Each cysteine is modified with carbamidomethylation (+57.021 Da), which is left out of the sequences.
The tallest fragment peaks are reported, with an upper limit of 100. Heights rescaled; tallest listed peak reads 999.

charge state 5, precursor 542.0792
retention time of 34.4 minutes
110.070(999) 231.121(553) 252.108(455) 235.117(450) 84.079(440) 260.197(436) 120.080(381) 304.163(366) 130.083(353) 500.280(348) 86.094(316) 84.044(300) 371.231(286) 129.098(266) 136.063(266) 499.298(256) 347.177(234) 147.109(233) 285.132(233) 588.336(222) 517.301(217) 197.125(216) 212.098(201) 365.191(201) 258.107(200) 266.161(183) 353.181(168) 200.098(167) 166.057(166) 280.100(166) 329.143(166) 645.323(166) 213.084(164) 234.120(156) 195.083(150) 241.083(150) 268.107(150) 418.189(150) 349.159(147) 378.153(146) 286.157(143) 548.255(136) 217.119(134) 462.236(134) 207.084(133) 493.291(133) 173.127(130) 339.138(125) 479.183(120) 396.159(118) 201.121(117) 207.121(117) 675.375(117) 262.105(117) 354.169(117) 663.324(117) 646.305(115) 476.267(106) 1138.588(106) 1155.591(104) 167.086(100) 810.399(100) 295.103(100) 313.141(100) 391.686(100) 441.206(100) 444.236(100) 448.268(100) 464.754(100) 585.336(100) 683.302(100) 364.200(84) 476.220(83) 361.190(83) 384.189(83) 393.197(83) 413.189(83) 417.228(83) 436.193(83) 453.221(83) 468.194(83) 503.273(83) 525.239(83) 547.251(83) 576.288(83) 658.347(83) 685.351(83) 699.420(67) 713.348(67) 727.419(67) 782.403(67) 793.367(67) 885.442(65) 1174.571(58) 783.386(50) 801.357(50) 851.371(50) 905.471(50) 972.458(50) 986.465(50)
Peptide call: KHNLPHNSLDFVFHGGSGSSAQEIK
Assignment confidence: leaning, 65%
Other possibilities: KHNLPHNSLNFVFHGGSGSSAQEIK via the M+1 peak [doubtful, 25%]
Precursor neutral mass: 2705.360 Da
Annotation (first sequence): {"110.070": "imm. H", "252.108": "internal HGG", "84.079": "imm. K-NH3", "260.197": "y2+", "120.080": "imm. F", "130.083": "y1-NH3+", "500.280": "y4-NH3+", "86.094": "imm. L/I", "84.044": "imm. E-H2O", "371.231": "y3-H2O+", "499.298": "y4-H2O+", "147.109": "y1+", "588.336": "y5+", "517.301": "y4+", "365.191": "internal HNL", "266.161": "b2+", "329.143": "internal AQE", "349.159": "internal PHN", "286.157": "y5-NH3++", "493.291": "b4+", "339.138": "internal HNS", "675.375": "y6+", "476.267": "b4-NH3+", "1138.588": "b10-H2O+", "1155.591": "y22-NH3++", "464.754": "b8++", "364.200": "b6++", "436.193": "internal PHNS", "658.347": "y6-NH3+", "727.419": "b6+"}

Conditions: Phosphoproteomic-style LC-MS/MS runs of what is probably Klebsiella pneumoniae, with peptides enriched by hydroxy acid-modified metal oxide chromatography (HAMMOC). Runs include enriched samples, a precipitate fraction and a magA-labelled sample set, each in duplicate. The proteins were cleaved with trypsin.